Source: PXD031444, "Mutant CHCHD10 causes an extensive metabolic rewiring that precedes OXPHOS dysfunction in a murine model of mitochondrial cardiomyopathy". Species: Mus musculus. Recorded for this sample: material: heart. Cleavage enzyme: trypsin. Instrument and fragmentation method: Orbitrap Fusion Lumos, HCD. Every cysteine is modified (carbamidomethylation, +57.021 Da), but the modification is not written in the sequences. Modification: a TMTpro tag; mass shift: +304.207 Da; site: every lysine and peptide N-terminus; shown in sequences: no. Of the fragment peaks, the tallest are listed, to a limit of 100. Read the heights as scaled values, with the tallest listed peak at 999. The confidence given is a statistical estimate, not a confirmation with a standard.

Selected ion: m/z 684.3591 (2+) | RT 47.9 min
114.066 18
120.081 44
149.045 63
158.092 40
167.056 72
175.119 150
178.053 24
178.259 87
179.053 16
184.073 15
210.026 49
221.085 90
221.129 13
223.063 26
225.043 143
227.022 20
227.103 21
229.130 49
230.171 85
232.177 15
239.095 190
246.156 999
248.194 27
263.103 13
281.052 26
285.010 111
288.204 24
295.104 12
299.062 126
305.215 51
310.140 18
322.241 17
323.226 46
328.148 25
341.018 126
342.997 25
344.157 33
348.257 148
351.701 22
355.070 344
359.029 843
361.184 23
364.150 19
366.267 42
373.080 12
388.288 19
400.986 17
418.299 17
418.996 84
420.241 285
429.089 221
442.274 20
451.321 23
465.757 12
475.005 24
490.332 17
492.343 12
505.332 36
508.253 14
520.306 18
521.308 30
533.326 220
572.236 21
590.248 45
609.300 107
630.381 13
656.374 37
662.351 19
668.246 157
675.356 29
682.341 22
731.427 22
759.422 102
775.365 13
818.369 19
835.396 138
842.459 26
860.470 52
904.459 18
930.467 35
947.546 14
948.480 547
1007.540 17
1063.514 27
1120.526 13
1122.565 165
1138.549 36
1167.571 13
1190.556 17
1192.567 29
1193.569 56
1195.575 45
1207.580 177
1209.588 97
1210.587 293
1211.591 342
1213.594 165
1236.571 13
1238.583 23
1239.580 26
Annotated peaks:
120.081 Imm-F
158.092 y1-NH3
175.119 y1
229.130 y2-NH3
246.156 y2
305.215 whole tag
310.140 internal PET-H2O
328.148 internal PET
344.157 y3-NH3
361.184 y3
364.150 internal TFD
420.241 b1
505.332 a2
508.253 y4
533.326 b2
590.248 internal PETFD
609.300 y5
630.381 b3
675.356 precursor-H2O++
731.427 a4
759.422 b4
818.369 y7-NH3
835.396 y7
842.459 b5-H2O
860.470 b5
930.467 y8-H2O
948.480 y8
1007.540 b6
1122.565 b7
Leading candidate: DLPETFDAR
Est. probability: 99%
Molecular formula: C54[13C]7H95N13[15N]2O20
Cleavages seen: 8 of 8
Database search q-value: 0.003
Protein: Cathepsin B (Ctsb, P10605)
Position in protein: 79-87
Organism: Mus musculus
Measured neutral mass: 1366.704 Da
Residues the ladder does not order: none